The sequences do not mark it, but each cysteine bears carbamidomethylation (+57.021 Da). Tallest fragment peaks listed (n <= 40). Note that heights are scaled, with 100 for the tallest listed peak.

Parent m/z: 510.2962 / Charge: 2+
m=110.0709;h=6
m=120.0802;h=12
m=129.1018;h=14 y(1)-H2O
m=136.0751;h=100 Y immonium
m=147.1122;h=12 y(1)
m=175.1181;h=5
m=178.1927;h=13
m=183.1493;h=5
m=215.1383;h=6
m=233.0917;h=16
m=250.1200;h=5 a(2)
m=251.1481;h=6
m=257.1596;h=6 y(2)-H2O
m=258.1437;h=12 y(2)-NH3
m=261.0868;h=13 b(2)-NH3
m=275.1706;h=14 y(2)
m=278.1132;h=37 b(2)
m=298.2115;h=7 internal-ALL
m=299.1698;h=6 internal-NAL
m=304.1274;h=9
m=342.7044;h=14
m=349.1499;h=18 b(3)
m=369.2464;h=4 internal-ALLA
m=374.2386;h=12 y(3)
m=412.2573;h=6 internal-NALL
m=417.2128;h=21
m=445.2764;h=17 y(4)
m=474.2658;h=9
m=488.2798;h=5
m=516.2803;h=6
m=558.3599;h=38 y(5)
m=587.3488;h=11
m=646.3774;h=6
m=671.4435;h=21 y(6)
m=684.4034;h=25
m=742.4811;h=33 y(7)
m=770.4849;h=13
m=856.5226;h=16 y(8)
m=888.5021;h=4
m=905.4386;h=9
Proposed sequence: YNALLAVQK, probability 99%
Formula: C47H78N12O13
Calculated monoisotopic mass: 1018.5811 Da
Mass error: -3.2 ppm
Intensity explained: 67%
Protein: V-type proton ATPase subunit H (ATP6V1H, Q9UI12)
Neutral mass: 1018.578 Da
Stretches of unproven order: none

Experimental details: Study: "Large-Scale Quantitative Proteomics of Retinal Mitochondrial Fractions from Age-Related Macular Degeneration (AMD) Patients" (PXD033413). The sample was prepared from Homo sapiens. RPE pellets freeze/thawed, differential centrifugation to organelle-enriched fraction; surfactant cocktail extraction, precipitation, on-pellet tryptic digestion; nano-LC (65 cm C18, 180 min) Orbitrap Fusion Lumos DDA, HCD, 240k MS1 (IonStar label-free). Experimental condition: material: retinal pigment epithelium, organelle-enriched fraction; clinical group: no AMD (Minnesota Grading System stage 1). The digesting enzyme was trypsin. Instrument used: Orbitrap Fusion Lumos.